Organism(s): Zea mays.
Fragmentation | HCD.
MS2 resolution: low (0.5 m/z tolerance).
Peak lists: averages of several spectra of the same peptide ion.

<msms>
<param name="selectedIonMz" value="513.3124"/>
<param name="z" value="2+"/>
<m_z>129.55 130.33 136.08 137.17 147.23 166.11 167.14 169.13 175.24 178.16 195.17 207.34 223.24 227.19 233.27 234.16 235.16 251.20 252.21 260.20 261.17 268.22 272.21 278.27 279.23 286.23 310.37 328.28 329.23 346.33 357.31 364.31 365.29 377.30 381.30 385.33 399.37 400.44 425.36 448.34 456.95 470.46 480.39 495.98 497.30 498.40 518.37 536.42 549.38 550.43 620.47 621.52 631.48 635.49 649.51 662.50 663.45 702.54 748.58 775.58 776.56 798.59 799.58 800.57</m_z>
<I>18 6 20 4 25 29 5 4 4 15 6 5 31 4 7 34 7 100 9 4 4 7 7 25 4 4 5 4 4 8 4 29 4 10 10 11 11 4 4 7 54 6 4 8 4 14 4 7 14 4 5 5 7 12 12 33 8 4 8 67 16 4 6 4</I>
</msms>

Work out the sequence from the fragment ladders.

The precursor, m/z 513.3124 with charge state 2+, has neutral mass 1024.610 Da.

The y-ion series, read from the C-terminus, with a start of 19.018 (water plus a proton):
y1 147.23: +128.21 = K/Q
y2 278.27: +131.04 = M
y3 377.30: +99.03 = V
y4 448.34: +71.04 = A
y5 549.38: +101.04 = T
y6 662.50: +113.12 = L/I
y7 775.58: +113.08 = L/I
Delta mass, final y ion to intact peptide (MH+): 250.04 = a gap consistent with C + F, or C + M(+15.99), or H + L/I, or S + Y

The b ions, taken from the N-terminus, build up from a proton (1.007):
b2 251.20: +250.19 = a gap consistent with C + F, or C + M(+15.99), or H + L/I, or S + Y
b3 364.31: +113.11 = L/I
b(n) 649.51: +285.20 = a gap consistent with E + R, or V + W
b(n) 748.58: +99.07 = V
Step from the last b ion to MH+ less water: 259.03 = a gap consistent with C + R, or K/Q + M

From these steps alone: (250.19 Da)LLTAVM(K/Q). L is written for L/I.

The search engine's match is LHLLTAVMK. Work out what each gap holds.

Gap 250.19 -> LH (250.143)
The whole peptide comes to 1024.610 Da, against 1024.610 measured.

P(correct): 0.99
Assigned peaks:
ion	m/z
y1	147.23
a2	223.24
b2-H2O	233.27
b2	251.20
y2-H2O	260.20
y2	278.27
b3-H2O	346.33
b3	364.31
b3 isotope	365.29
y3	377.30
y4	448.34
y8++	456.95
y5	549.38
a6	621.52
b6-H2O	631.48
b6	649.51
y6	662.50
y6 isotope	663.45
b7	748.58
y7	775.58
y7 isotope	776.56